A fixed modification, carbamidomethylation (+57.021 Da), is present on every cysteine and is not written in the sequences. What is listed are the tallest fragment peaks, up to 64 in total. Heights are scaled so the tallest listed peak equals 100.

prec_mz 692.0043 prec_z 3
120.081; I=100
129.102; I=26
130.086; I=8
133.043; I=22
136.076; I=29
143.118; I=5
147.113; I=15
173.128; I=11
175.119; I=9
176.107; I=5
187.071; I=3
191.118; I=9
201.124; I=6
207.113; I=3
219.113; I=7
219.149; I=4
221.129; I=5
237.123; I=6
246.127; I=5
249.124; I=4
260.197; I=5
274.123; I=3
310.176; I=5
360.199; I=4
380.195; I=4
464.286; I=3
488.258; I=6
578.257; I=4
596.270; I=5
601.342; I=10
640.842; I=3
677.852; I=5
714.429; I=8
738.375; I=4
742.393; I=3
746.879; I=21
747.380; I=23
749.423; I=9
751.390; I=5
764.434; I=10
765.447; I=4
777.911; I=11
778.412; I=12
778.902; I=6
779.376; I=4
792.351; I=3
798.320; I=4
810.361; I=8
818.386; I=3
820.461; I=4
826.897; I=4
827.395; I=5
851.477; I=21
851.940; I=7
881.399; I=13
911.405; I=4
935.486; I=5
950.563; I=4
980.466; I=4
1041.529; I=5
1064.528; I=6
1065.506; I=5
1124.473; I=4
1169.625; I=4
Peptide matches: {"YAGAFQCLVEDAGEVAFVK": "90%"}
Elemental formula: C94H140N22O29S
Calculated mass: 2072.9877 Da
Precursor error: +1.6 ppm
Intensity explained: 42%
Cleavages seen: 8 of 18
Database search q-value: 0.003
Observed mass: 2072.991 Da
Stretches of unproven order: Y1-C7, G13-V15, A16-V18
Ion assignments:
120.081; I=100 imm. F
129.102; I=26 y1-H2O
130.086; I=8 y1-NH3
133.043; I=22 imm. C(cam)
136.076; I=29 imm. Y
143.118; I=5 unassigned
147.113; I=15 y1
173.128; I=11 unassigned
175.119; I=9 unassigned
176.107; I=5 unassigned
187.071; I=3 unassigned
191.118; I=9 unassigned
201.124; I=6 unassigned
207.113; I=3 a2
219.113; I=7 unassigned
219.149; I=4 unassigned
221.129; I=5 unassigned
237.123; I=6 unassigned
246.127; I=5 unassigned
249.124; I=4 unassigned
260.197; I=5 unassigned
274.123; I=3 b3-H2O
310.176; I=5 unassigned
360.199; I=4 unassigned
380.195; I=4 unassigned
464.286; I=3 y4
488.258; I=6 unassigned
578.257; I=4 unassigned
596.270; I=5 unassigned
601.342; I=10 unassigned
640.842; I=3 unassigned
677.852; I=5 unassigned
714.429; I=8 unassigned
738.375; I=4 unassigned
742.393; I=3 unassigned
746.879; I=21 unassigned
747.380; I=23 unassigned
749.423; I=9 y7
751.390; I=5 unassigned
764.434; I=10 unassigned
765.447; I=4 unassigned
777.911; I=11 unassigned
778.412; I=12 unassigned
778.902; I=6 unassigned
779.376; I=4 unassigned
792.351; I=3 unassigned
798.320; I=4 b7
810.361; I=8 unassigned
818.386; I=3 unassigned
820.461; I=4 y8
826.897; I=4 unassigned
827.395; I=5 unassigned
851.477; I=21 unassigned
851.940; I=7 unassigned
881.399; I=13 unassigned
911.405; I=4 b8
935.486; I=5 y9
950.563; I=4 unassigned
980.466; I=4 unassigned
1041.529; I=5 unassigned
1064.528; I=6 y10
1065.506; I=5 unassigned
1124.473; I=4 unassigned
1169.625; I=4 unassigned

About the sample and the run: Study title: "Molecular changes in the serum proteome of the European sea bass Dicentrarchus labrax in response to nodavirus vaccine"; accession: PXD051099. Sample from Dicentrarchus labrax. Proteins were subjected to digestion with trypsin. Data were collected on Orbitrap Exploris 480.